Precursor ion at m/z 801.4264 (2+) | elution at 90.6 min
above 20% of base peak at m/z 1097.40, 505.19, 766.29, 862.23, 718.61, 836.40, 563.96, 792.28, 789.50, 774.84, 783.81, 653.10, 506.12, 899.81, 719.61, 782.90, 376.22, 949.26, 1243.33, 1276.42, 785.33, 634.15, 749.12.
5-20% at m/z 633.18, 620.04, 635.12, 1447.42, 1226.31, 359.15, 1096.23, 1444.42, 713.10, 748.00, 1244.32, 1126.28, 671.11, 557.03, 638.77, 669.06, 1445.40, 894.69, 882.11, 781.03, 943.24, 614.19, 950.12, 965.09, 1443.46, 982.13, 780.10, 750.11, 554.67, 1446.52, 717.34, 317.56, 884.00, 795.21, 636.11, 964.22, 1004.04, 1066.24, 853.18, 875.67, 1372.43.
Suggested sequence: (tmt)-EFFISEDEK(tmt)
Confidence in the match: firm
Modified residues: a TMT 6/10/11-plex tag on the N-terminus and a TMT 6/10/11-plex tag on K9 | Molecular formula: C68[13C]8H114N12[15N]2O23 | Mass error: -0.5 ppm | Matched intensity: 41% | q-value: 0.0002 | Source protein: tRNA wybutosine-synthesizing protein 5 (Tyw5, A2RSX7) | Position in protein: 96-104 | Precursor neutral mass: 1600.838 Da
Ions assigned:
- b7, 1097.40
- y2, 505.19
- b4, 766.29
- y5, 836.40
- precursor-H2O^2+, 792.28
- b3, 653.10
- y1, 376.22
- y6, 949.26
- y8, 1243.33
- y4, 749.12
- y3, 620.04
- b8, 1226.31
- b1, 359.15
- y7, 1096.23
- y8 M+1, 1244.32
- y6 M+1, 950.12
- y4 M+1, 750.11
- b6-H2O, 964.22
- b5, 853.18

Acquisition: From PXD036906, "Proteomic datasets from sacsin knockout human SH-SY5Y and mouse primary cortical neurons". Sample from Mus musculus. Proteolysis: trypsin. Fragmentation was done with CID. Fragment tolerance: 0.5 m/z.